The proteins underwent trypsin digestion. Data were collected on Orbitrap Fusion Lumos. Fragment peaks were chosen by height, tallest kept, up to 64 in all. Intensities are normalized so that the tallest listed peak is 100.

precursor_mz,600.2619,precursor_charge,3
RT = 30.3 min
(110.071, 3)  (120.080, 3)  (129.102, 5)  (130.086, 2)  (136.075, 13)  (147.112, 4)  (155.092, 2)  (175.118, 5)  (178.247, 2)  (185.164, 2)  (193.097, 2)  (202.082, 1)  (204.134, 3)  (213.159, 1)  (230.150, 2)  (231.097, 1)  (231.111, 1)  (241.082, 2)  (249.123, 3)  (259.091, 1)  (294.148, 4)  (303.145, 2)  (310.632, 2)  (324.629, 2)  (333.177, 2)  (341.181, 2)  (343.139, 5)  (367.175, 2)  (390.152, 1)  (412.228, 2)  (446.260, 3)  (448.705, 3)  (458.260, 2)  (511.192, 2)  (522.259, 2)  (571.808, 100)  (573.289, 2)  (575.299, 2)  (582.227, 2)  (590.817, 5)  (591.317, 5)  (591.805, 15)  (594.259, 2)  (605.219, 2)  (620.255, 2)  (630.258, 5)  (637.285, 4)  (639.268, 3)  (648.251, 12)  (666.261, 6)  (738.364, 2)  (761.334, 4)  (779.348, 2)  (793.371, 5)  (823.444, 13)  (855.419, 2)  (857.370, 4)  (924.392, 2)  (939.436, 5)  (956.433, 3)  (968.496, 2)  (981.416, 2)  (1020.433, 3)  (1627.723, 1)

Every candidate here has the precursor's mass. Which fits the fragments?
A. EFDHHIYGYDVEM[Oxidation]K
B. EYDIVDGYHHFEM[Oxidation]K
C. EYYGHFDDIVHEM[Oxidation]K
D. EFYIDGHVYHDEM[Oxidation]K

The peptide is EFDHHIYGYDVEM[Oxidation]K (A). Matched b and y ions per candidate: 9 for A, 2 for B, 2 for C and 2 for D.

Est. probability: 0.99
What each peak is:
mz,ion
110.07,imm(H)
120.08,imm(F)
129.10,y1-H2O
130.09,y1-NH3
136.08,imm(Y)
147.11,y1
230.15,y2-CH4SO
249.12,a2
294.15,y2
310.63,y5-NH3++
324.63,b5-H2O++
390.15,int. DHH
458.26,y4-CH4SO
511.19,b4-H2O
522.26,y4
573.29,y5-CH4SO
594.26,p-H2O+++
620.26,y5-NH3
630.26,b10-H2O++
637.29,y5
639.27,b10++
648.25,b5-H2O
666.26,b5
761.33,b6-H2O
779.35,b6
793.37,y7-CH4SO
857.37,y7
924.39,b7-H2O
956.43,y8-CH4SO
981.42,b8-H2O
1020.43,y8